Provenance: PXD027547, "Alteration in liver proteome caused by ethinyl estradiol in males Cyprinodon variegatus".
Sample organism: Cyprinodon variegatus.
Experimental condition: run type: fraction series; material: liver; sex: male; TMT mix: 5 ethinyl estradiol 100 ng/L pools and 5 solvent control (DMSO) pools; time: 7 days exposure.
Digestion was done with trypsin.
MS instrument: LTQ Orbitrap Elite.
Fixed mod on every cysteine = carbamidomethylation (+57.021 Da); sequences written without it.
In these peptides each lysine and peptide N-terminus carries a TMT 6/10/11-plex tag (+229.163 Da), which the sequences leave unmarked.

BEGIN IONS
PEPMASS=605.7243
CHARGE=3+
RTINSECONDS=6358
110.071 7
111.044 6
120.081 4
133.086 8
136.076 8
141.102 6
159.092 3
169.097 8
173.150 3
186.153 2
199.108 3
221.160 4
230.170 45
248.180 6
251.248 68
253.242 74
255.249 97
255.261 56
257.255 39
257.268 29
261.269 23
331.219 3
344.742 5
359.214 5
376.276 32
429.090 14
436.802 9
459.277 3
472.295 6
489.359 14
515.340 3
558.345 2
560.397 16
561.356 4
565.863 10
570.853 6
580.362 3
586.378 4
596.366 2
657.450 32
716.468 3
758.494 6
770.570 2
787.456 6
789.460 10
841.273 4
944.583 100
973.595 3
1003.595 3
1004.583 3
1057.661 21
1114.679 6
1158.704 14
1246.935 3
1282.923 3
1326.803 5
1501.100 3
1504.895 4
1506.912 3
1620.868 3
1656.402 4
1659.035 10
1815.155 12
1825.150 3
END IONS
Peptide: EKLDLTPAIK [very strong]
Molecular formula: C75[13C]12H150N15[15N]3O22
Precursor mass error: +1.4 ppm
Explained intensity: 35%
Bond coverage: 8 of 9
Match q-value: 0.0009
Measured neutral mass: 1814.151 Da
Order not fixed by the main ion series: L3-D4
What each peak is:
376.28 y(1)
489.36 y(2)
560.40 y(3)
657.45 y(4)
758.49 y(5)
359.21 b(1)
716.47 b(2)
944.58 b(4)
1057.66 b(5)
1158.70 b(6)
1326.80 b(8)
570.85 b(6)-H2O^2
331.22 a(1)
1815.16 prec
586.38 int(KLD)
230.17 tag ion